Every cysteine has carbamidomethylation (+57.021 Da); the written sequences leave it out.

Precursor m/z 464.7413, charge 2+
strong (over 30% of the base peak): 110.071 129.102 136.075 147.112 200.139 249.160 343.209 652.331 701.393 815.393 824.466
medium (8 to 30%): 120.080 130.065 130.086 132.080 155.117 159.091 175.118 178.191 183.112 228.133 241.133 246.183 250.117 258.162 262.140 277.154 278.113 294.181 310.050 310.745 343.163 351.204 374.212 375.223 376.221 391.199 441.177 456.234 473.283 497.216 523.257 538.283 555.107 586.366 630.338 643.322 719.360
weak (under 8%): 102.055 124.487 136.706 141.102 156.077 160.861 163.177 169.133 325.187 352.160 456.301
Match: IYNYLDK
Assignment confidence: 50%
Lower-ranked matches: LYNYLDK, 50%
Peak identities (best match): {"129.102": "y1-H2O", "130.086": "y1-NH3", "136.075": "immonium Y", "147.112": "y1", "249.160": "a2", "262.140": "y2", "277.154": "b2", "375.223": "y3", "391.199": "b3", "441.177": "int. YNY", "456.234": "prec-NH3²⁺", "538.283": "y4", "652.331": "y5", "815.393": "y6"}

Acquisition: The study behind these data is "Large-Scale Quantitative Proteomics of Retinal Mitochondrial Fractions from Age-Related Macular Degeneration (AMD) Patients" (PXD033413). This one is from Homo sapiens. Sample conditions: material: retinal pigment epithelium, organelle-enriched fraction; clinical group: early AMD (Minnesota Grading System stage 2). Protease for the digest: trypsin. Spectra from Orbitrap Fusion Lumos.